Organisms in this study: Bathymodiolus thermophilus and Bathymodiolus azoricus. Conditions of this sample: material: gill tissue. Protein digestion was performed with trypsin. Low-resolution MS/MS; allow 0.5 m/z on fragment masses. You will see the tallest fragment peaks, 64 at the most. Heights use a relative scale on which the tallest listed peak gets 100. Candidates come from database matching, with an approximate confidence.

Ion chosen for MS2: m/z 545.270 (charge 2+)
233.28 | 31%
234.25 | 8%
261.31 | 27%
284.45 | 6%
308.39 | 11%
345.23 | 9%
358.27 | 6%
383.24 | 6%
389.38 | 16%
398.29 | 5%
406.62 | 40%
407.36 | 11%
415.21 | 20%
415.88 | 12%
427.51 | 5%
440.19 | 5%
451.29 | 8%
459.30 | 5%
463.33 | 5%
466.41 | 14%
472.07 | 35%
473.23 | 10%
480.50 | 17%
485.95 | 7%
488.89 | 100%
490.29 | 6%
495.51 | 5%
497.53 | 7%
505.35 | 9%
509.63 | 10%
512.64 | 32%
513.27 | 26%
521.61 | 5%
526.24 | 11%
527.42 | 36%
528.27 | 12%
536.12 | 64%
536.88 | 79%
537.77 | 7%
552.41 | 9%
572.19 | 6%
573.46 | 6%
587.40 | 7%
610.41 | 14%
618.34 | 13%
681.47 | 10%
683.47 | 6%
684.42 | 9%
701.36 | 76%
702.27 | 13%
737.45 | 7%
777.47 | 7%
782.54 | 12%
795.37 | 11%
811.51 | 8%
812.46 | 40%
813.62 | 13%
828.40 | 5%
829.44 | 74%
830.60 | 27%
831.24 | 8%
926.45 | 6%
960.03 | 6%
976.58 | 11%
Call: IFQNDTSHK, 0.99
Calculated monoisotopic mass: 1088.5251 Da; Matched intensity: 49%; Measured neutral mass: 1088.525 Da; Order taken from the database: T6-K9
Fragment annotation:
233.28 | 31% = a2
234.25 | 8% = ?
261.31 | 27% = b2
284.45 | 6% = ?
308.39 | 11% = ?
345.23 | 9% = ?
358.27 | 6% = ?
383.24 | 6% = ?
389.38 | 16% = b3
398.29 | 5% = ?
406.62 | 40% = ?
407.36 | 11% = ?
415.21 | 20% = y7^2
415.88 | 12% = ?
427.51 | 5% = ?
440.19 | 5% = ?
451.29 | 8% = ?
459.30 | 5% = ?
463.33 | 5% = ?
466.41 | 14% = ?
472.07 | 35% = y4
473.23 | 10% = y4+i
480.50 | 17% = ?
485.95 | 7% = ?
488.89 | 100% = y8^2
490.29 | 6% = ?
495.51 | 5% = ?
497.53 | 7% = ?
505.35 | 9% = ?
509.63 | 10% = ?
512.64 | 32% = ?
513.27 | 26% = ?
521.61 | 5% = ?
526.24 | 11% = ?
527.42 | 36% = ?
528.27 | 12% = ?
536.12 | 64% = prec-H2O^2
536.88 | 79% = ?
537.77 | 7% = ?
552.41 | 9% = ?
572.19 | 6% = ?
573.46 | 6% = ?
587.40 | 7% = y5
610.41 | 14% = ?
618.34 | 13% = b5
681.47 | 10% = ?
683.47 | 6% = y6-H2O
684.42 | 9% = y6-NH3
701.36 | 76% = y6
702.27 | 13% = y6+i
737.45 | 7% = ?
777.47 | 7% = ?
782.54 | 12% = ?
795.37 | 11% = ?
811.51 | 8% = y7-H2O
812.46 | 40% = ?
813.62 | 13% = ?
828.40 | 5% = ?
829.44 | 74% = y7
830.60 | 27% = y7+i
831.24 | 8% = ?
926.45 | 6% = b8-NH3
960.03 | 6% = ?
976.58 | 11% = y8